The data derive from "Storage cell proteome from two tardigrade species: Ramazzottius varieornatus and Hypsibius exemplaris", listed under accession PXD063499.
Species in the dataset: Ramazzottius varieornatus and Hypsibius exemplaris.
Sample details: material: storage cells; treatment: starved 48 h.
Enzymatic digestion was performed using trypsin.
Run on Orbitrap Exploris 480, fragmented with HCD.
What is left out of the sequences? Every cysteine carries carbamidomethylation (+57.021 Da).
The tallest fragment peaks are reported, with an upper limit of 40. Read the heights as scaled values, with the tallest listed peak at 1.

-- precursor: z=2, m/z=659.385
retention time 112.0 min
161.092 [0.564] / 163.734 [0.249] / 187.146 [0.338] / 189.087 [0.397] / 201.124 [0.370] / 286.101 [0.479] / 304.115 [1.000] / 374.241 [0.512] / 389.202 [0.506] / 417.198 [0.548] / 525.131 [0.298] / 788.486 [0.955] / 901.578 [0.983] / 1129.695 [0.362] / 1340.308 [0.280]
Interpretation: TSDIISTIINLK 90%
Molecular formula: C58H104N14O20; Calculated monoisotopic mass: 1316.7551 Da; Explained intensity: 85%; Bonds covered: 5 of 11; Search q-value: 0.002; Source protein: 4-hydroxyphenylpyruvate dioxygenase (RvY_09880-1, A0A1D1VAW0)
Interpreted peaks: 304.115 -> b3; 901.578 -> y8; 788.486 -> y7; 161.092 -> a2; 417.198 -> b4; 374.241 -> y3; 389.202 -> a4; 286.101 -> b3-H2O; 189.087 -> b2; 201.124 -> internal IS; 1129.695 -> y10